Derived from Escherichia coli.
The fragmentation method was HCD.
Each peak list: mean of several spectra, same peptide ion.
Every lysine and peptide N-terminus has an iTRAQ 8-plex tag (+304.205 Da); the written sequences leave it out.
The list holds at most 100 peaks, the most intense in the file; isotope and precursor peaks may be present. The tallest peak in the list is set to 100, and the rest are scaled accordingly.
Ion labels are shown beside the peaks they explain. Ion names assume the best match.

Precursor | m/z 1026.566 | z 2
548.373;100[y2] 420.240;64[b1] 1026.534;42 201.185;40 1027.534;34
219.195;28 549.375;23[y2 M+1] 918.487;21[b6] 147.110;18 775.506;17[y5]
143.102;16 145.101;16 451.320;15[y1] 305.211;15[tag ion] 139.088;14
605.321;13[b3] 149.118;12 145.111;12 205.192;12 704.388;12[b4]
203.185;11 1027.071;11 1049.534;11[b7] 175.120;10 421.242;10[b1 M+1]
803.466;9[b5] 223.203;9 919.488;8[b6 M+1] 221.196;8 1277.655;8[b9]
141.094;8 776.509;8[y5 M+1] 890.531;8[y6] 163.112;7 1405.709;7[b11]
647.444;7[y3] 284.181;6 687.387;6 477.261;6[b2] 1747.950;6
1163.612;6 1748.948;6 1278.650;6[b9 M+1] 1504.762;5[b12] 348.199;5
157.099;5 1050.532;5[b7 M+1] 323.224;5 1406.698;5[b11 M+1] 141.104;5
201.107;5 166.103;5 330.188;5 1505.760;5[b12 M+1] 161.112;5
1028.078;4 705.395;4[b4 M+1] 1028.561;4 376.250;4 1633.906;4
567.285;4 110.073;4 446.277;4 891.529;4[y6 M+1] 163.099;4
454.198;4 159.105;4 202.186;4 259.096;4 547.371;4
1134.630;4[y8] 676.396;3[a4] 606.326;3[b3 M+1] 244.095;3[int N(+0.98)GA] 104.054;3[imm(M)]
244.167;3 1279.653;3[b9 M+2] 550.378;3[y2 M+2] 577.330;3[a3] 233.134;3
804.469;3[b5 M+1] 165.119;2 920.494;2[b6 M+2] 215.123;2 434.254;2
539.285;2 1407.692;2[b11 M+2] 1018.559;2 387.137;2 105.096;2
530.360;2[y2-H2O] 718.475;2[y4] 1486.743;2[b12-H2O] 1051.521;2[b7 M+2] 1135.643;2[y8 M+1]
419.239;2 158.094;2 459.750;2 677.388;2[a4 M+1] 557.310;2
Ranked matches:
  N(+0.98)GQVVDMLN(+0.98)GAVPK, probability 99%
Mods: deamidation on N1 and deamidation on N9
Formula: C75[13C]14H150N22[15N]2O28S
Calculated mass: 2051.1183 Da
Protein's organism: Escherichia coli